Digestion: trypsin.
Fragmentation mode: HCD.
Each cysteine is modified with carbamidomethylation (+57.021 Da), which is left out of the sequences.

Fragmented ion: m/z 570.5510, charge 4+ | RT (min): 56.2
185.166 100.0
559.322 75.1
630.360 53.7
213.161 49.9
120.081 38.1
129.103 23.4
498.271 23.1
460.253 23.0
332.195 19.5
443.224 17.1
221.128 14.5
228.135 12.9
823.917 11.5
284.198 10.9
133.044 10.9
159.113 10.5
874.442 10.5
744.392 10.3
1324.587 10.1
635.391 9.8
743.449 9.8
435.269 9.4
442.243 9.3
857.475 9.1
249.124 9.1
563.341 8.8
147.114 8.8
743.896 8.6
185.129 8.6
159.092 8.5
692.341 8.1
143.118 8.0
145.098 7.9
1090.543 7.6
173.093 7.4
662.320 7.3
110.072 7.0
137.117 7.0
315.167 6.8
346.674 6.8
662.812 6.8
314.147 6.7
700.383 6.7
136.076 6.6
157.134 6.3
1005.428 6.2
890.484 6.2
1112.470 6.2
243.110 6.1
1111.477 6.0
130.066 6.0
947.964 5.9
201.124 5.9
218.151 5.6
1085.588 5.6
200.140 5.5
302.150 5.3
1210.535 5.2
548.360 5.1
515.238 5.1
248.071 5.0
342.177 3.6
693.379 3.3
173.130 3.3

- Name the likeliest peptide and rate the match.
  {"VIATFTCSGEKEVNLAVQNAK": "99%"}

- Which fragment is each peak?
  120.081: Imm-F, 129.103: y1-H2O+, 133.044: Imm-C(cam), 145.098: internal AT-CO, 147.114: y1+, 157.134: internal IA-CO, 173.093: internal AT, 185.129: internal IA, 185.166: a2+, 200.140: y2-H2O+, 201.124: y2-NH3+, 213.161: b2+, 218.151: y2+, 221.128: internal TF-CO, 228.135: internal NL, 243.110: internal QN, 248.071: internal CS, 249.124: internal TF, 284.198: b3+, 314.147: internal QNA, 315.167: y3-NH3+, 332.195: y3+, 342.177: internal VQN, 442.243: y4-H2O+, 443.224: y4-NH3+, 460.253: y4+, 559.322: y5+, 630.360: y6+, 662.320: b12++, 700.383: y13++, 743.449: y7+, 743.896: y14++, 744.392: y14++ M+1, 823.917: y15++, 874.442: y16++, 947.964: y17++, 1085.588: y10+

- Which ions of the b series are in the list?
  b2, b3 and b12.

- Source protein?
  4-trimethylaminobutyraldehyde dehydrogenase (ALDH9A1, P49189), residues 39 to 59.